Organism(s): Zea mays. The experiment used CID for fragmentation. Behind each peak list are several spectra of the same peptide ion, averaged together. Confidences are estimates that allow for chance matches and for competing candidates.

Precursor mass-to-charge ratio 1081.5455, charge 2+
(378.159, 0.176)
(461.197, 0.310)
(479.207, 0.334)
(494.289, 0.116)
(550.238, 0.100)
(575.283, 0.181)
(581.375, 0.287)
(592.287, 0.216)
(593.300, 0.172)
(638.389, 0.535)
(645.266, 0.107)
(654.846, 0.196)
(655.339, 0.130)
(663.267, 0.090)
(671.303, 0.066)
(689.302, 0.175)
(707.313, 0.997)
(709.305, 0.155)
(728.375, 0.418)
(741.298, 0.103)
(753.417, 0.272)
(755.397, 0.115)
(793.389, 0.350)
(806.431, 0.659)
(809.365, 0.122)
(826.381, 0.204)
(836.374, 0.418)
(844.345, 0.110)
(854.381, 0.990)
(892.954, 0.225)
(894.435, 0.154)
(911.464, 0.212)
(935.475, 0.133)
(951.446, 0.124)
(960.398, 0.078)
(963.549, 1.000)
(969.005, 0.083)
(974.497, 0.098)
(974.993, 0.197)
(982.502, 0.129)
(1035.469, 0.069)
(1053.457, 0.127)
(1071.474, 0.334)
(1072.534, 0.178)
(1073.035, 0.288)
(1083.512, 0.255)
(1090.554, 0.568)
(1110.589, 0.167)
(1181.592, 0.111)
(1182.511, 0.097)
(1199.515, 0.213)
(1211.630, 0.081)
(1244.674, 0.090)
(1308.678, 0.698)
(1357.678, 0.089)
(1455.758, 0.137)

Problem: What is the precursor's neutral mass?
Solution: From (m/z − 1.00728) × 2 we get 2161.076 Da.

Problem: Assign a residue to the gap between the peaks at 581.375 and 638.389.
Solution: Observed difference: 57.014. Matching residue: glycine (G). Residue mass: 57.021.

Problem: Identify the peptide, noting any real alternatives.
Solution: DVYTLDFPTM(+15.99)PIDGPPVIR - 99%

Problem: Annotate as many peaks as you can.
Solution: b3+ (378.159) | b4-H2O+ (461.197) | b4+ (479.207) | y5+ (581.375) | b5+ (592.287) | b5+ isotope (593.300) | y6+ (638.389) | y12++ (654.846) | y12++ isotope (655.339) | PTM(+15.99)PID internal (671.303) | b6-H2O+ (689.302) | b6+ (707.313) | y13++ (728.375) | y7+ (753.417) | a7+ (826.381) | b7-H2O+ (836.374) | b7+ (854.381) | y16++ (892.954) | b8+ (951.446) | y9+ (963.549) | y17++ (974.497) | y17++ isotope (974.993) | parent-H2O++ (1072.534) | parent-NH3++ (1073.035) | y10+ (1110.589) | b10+ (1199.515) | y11+ (1211.630) | y12-CH4SO+ (1244.674) | y12+ (1308.678) | y13+ (1455.758)

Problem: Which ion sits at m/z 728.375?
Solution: m/z 728.375 is assigned as y13++, that is, the last 13 residues (FPTMPIDGPPVIR), charge 2+.

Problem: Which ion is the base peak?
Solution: For m/z 963.549, the assignment is y9+: the last 9 residues (PIDGPPVIR), charge 1+.

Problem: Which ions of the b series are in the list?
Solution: b3, b4, b5, b6, b7, b8 and b10.

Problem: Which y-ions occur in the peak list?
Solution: y5, y6, y7, y9, y10, y11, y12, y13, y16 and y17.